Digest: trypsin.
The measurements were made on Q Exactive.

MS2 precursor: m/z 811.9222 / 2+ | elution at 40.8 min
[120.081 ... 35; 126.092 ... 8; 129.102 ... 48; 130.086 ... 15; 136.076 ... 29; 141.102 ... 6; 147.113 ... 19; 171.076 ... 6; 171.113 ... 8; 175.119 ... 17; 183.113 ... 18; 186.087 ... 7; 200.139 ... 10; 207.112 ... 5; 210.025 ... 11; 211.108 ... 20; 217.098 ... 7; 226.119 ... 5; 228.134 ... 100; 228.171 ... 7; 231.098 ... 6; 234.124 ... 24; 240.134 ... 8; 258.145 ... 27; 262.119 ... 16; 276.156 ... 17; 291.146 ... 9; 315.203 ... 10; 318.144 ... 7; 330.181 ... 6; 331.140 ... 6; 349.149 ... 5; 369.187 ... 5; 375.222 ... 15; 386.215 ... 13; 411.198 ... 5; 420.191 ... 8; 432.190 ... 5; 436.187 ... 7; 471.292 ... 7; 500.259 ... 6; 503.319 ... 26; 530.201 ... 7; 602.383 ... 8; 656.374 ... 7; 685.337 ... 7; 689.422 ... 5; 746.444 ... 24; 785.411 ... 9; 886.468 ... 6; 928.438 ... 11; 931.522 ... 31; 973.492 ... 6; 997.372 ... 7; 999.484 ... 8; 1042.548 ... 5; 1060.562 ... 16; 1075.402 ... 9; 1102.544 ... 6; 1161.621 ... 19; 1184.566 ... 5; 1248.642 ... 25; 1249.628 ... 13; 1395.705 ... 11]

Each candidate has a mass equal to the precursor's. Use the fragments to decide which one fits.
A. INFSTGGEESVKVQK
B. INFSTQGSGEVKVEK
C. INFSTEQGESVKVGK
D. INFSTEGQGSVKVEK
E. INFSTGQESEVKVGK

The answer is D, INFSTEGQGSVKVEK. b and y ions matched: 7 for A, 10 for B, 8 for C, 13 for D and 7 for E.

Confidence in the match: 0.99
Assigned peaks:
- 120.081: imm. F
- 129.102: y1-H2O
- 130.086: y1-NH3
- 147.113: y1
- 186.087: internal GQ
- 200.139: a2
- 211.108: b2-NH3
- 228.134: b2
- 228.171: internal VK
- 231.098: internal TE
- 234.124: internal NF-CO
- 258.145: y2-H2O
- 262.119: internal NF
- 276.156: y2
- 315.203: internal SVK
- 331.140: internal NFS-H2O
- 349.149: internal NFS
- 375.222: y3
- 503.319: y4
- 602.383: y5
- 689.422: y6
- 746.444: y7
- 931.522: y9
- 1042.548: y10-H2O
- 1060.562: y10
- 1161.621: y11
- 1248.642: b12
- 1395.705: y13